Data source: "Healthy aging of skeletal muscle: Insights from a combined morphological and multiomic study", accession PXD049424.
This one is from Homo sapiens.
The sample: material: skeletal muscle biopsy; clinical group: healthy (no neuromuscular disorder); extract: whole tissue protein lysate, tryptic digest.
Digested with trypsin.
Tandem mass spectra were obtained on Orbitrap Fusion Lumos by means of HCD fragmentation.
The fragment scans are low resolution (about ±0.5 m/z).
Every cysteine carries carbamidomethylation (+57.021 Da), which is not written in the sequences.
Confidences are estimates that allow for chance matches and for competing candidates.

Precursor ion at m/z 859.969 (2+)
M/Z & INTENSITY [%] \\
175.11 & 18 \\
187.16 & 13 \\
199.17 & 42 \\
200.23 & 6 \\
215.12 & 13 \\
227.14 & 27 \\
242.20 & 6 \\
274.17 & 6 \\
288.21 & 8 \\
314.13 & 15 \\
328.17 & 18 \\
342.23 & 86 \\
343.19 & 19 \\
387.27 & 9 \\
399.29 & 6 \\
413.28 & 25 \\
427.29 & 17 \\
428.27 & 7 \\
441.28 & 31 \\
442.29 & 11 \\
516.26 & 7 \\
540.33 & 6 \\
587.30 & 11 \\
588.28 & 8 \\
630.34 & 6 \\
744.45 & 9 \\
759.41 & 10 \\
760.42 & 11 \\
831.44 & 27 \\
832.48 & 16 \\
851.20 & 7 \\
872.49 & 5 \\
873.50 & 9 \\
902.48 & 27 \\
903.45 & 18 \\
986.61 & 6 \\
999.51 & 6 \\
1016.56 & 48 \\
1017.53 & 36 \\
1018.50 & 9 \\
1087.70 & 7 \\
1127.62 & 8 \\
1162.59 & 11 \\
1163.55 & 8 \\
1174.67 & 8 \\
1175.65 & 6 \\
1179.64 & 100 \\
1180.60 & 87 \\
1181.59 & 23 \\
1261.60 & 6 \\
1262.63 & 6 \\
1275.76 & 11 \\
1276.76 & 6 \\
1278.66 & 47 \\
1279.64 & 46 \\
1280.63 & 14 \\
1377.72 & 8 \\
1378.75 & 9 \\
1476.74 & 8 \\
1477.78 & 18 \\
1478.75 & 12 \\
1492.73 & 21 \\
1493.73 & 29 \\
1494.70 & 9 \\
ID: no peptide assigned
Measured neutral mass: 1717.923 Da